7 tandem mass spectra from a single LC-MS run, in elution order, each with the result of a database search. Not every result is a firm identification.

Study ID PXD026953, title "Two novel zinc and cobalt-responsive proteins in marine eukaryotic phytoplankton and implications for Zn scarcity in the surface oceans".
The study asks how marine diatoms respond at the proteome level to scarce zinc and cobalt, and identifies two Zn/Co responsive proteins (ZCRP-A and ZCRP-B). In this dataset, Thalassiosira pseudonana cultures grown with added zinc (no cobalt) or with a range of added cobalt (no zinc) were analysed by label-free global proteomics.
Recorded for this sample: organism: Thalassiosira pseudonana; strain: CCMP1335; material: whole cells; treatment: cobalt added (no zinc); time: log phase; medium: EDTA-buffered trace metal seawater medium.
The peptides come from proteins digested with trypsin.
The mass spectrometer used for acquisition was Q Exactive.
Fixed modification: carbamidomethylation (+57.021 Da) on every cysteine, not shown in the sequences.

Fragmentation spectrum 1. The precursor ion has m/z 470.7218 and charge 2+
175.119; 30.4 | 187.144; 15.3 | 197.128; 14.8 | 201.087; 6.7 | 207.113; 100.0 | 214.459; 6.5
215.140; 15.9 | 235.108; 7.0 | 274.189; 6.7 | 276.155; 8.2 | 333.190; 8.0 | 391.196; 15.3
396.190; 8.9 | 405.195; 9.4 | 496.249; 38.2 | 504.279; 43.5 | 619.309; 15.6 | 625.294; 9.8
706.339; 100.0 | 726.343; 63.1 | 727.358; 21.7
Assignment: YASLDESR - 0.70 / something unlisted - 0.30
Annotated peaks: 175.119 = y1, 207.113 = a2, 235.108 = b2, 391.196 = y3, 619.309 = y5, 706.339 = y6

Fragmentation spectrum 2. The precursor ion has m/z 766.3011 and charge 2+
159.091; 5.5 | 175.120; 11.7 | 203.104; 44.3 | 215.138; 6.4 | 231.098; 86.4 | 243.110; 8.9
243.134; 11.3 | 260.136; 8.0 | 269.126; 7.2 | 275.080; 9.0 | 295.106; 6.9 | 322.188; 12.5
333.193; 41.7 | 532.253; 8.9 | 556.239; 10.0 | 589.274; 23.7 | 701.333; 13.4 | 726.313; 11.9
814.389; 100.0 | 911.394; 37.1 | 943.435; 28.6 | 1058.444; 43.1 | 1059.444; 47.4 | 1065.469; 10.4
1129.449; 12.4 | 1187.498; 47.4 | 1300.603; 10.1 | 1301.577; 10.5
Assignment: AGNCAM(ox)GQYDDWK - 0.98
Annotated peaks: 159.091 = imm. W, 243.110 = b3, 333.193 = y2, 556.239 = y9-H2O++, 726.313 = y5, 911.394 = y7, 1065.469 = y9-CH4SO

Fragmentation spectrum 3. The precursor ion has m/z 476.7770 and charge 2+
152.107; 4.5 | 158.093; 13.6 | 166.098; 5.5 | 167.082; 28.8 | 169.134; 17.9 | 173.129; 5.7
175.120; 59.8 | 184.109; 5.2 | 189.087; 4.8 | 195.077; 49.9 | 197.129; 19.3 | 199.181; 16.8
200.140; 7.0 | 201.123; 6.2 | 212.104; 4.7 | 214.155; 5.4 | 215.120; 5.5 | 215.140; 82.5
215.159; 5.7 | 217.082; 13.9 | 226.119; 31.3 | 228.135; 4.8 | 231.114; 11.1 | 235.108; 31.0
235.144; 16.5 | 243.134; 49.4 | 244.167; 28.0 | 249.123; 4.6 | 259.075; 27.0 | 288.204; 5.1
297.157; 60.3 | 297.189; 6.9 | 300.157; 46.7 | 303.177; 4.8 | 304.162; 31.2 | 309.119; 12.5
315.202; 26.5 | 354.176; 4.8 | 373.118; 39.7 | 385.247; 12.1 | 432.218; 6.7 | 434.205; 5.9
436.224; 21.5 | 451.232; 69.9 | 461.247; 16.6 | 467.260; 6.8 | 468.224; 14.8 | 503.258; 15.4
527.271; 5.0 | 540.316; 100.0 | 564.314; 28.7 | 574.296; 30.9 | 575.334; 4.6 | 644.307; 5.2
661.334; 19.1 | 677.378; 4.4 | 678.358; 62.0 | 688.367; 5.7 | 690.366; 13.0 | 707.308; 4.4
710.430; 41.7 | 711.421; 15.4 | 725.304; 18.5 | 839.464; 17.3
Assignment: LEGIPQAPK - 0.85 / something unlisted - 0.15
Annotated peaks: 215.140 = a2, 243.134 = b2, 244.167 = y2, 297.157 = int. PQA, 300.157 = b3, 315.202 = y3, 540.316 = y5, 710.430 = y7, 839.464 = y8

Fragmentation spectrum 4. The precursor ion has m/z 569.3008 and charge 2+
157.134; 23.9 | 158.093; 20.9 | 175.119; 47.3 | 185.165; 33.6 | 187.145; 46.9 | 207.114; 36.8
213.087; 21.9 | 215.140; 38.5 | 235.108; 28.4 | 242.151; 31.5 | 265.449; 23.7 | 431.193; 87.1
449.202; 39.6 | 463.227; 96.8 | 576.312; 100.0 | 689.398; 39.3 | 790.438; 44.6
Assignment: (ac)-AAYTILSSNR - 0.95
Annotated peaks: 158.093 = y1-NH3, 175.119 = y1, 187.145 = int. TI-CO, 207.114 = int. AY-CO, 215.140 = int. TI, 235.108 = int. AY, 431.193 = b4-H2O, 449.202 = b4, 463.227 = y4, 576.312 = y5, 689.398 = y6, 790.438 = y7

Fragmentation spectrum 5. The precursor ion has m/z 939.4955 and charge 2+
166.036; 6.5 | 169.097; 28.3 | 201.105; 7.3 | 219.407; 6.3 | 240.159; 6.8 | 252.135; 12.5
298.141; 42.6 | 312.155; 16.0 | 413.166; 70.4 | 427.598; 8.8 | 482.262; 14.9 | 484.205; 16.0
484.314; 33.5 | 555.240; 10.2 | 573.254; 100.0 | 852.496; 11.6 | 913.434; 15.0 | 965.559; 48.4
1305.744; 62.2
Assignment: no reliable match

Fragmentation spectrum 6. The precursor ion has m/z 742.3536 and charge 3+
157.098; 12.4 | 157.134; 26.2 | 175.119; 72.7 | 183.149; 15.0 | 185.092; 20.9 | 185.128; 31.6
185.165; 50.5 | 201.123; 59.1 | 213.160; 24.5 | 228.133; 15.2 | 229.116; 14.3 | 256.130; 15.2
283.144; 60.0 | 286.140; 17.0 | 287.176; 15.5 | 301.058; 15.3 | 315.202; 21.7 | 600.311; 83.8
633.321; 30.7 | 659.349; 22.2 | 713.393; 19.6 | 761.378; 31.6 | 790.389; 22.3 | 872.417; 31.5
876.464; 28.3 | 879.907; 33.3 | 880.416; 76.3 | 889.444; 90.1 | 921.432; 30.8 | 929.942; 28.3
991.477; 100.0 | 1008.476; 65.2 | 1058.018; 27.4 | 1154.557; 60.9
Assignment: none found

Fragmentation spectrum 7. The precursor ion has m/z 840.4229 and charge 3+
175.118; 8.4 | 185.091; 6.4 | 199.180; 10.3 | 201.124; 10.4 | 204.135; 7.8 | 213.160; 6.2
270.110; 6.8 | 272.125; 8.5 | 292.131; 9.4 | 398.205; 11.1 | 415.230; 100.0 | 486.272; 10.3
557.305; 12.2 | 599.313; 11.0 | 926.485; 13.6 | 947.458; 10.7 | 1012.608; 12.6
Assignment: LDPSETALVLIEYQNEFAAPNGK - 0.90
Annotated peaks: 185.091 = int. PS, 201.124 = a2, 204.135 = y2, 213.160 = int. LV, 292.131 = int. YQ, 398.205 = y4-NH3, 415.230 = y4, 486.272 = y5, 557.305 = y6, 926.485 = b9, 947.458 = y9